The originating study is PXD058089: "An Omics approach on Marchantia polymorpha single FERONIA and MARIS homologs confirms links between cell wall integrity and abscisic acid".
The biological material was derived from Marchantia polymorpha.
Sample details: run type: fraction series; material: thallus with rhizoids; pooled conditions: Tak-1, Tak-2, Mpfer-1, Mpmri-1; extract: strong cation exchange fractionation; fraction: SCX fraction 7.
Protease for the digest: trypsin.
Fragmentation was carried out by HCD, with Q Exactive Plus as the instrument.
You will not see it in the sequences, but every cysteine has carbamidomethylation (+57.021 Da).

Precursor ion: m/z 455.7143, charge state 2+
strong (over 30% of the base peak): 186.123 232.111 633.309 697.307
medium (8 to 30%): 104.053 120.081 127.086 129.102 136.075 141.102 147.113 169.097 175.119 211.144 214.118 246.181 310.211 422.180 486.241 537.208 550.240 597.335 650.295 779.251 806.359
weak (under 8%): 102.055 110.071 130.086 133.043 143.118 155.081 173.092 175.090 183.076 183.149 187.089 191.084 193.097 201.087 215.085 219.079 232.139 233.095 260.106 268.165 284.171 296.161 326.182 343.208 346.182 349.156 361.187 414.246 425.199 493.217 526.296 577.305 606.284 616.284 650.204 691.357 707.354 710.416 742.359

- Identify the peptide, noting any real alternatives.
  1. NVFGM[Oxidation]GNR | 0.99

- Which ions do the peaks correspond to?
  - M immonium, 104.053
- F immonium, 120.081
- y1, 175.119
- a2, 186.123
- b2, 214.118
- y3, 346.182
- y6 2+, 349.156
- b3, 361.187
- y5-CH4SO, 486.241
- y4, 493.217
- y5, 550.240
- y6-CH4SO, 633.309
- y6, 697.307

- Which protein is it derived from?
  Uncharacterized protein (AXG93_1712s1150, A0A176VYW6), residues 461 to 468.

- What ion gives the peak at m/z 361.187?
  It is b3 at m/z 361.187: the first 3 residues (NVF), charge 1+.

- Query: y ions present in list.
  y1, y3, y4, y5 and y6.

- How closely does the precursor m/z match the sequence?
  Expected m/z 455.7136; deviation +1.5 ppm.